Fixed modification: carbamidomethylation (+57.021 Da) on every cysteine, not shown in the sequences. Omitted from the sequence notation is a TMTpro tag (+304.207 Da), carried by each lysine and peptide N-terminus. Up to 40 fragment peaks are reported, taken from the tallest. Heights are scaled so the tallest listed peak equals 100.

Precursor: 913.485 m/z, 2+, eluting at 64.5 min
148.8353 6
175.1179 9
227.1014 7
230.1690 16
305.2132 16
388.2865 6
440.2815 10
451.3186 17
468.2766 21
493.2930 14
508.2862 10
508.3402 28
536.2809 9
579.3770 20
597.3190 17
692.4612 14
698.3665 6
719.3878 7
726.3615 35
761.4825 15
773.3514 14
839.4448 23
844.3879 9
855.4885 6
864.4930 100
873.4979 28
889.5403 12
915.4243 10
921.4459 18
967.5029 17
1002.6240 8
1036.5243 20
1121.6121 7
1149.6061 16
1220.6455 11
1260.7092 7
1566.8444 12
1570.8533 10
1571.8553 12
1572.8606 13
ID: YEELQS[Phospho]LAGK - near certain, 99%
Formula: C66[13C]14H131N14[15N]4O27P
Monoisotopic mass: 1824.9520 Da
Intensity explained: 65%
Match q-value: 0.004
Source protein: Keratin, type II cytoskeletal 8 (KRT8, P05787)
Protein's organism: Homo sapiens
Annotated peaks: 451.3186: y1; 508.3402: y2; 579.3770: y3; 692.4612: y4; 468.2766: b1; 597.3190: b2; 726.3615: b3; 839.4448: b4; 967.5029: b5; 761.4825: y5-H3PO4; 889.5403: y6-H3PO4; 1002.6240: y7-H3PO4; 1260.7092: y9-H3PO4; 1036.5243: b6-H3PO4; 1149.6061: b7-H3PO4; 1220.6455: b8-H3PO4; 440.2815: a1; 698.3665: a3; 864.4930: precursor-H3PO4(2+); 305.2132: tag ion

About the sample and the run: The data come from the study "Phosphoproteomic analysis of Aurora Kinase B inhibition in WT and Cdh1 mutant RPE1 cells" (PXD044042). The sample material stems from Homo sapiens. Sample details: strain: RPE1; material: cells; tmt mix: wild type and Cdh1 mutant, barasertib and untreated. Protease: trypsin. For these measurements the instrument was Orbitrap Eclipse and fragmentation was done by HCD.